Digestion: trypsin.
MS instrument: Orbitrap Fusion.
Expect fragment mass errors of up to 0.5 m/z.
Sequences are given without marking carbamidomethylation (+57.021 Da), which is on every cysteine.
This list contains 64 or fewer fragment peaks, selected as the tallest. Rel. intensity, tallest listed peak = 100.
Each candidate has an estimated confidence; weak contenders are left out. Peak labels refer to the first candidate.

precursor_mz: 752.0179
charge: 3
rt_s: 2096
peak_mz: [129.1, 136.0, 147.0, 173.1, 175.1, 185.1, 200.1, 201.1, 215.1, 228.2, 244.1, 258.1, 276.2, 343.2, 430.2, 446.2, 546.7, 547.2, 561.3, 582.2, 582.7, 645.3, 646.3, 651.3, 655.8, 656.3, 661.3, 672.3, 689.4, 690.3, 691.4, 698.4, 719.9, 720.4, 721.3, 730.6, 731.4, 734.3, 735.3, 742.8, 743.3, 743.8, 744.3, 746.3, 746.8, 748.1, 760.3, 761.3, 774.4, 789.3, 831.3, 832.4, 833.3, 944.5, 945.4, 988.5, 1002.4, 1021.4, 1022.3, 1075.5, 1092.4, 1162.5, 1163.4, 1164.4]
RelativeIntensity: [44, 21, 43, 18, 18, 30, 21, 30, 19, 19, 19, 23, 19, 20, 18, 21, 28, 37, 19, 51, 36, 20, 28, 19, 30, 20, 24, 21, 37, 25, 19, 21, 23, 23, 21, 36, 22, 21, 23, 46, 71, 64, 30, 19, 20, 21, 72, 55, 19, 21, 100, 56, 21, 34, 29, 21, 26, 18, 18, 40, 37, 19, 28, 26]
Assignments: 175.1: y1, 276.2: y2, 446.2: y4, 561.3: y5, 689.4: y6, 760.3: y7, 831.3: y8, 944.5: y9, 1162.5: y11, 343.2: b3, 1021.4: b9, 1092.4: b10, 547.2: b10++, 1163.4: b11, 582.7: b11++, 655.8: b12++, 748.1: b14++, 258.1: y2-H2O, 672.3: y6-NH3, 774.4: b15-H2O++, 743.3: y7-NH3 or b7-H2O, 136.0: immonium Y, 832.4: y8 13C, 1164.4: b11 13C
ID: ADRDESSPYAAM[+15.9949]LAAQDVATR (0.99)
Modifications: oxidation on M12; Formula: C92H148N28O36S; Error: -0.6 ppm; Intensity explained: 42%; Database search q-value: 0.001; Observed mass: 2253.032 Da; Stretches of unproven order: A1-R3, D4-Y9, V18-A19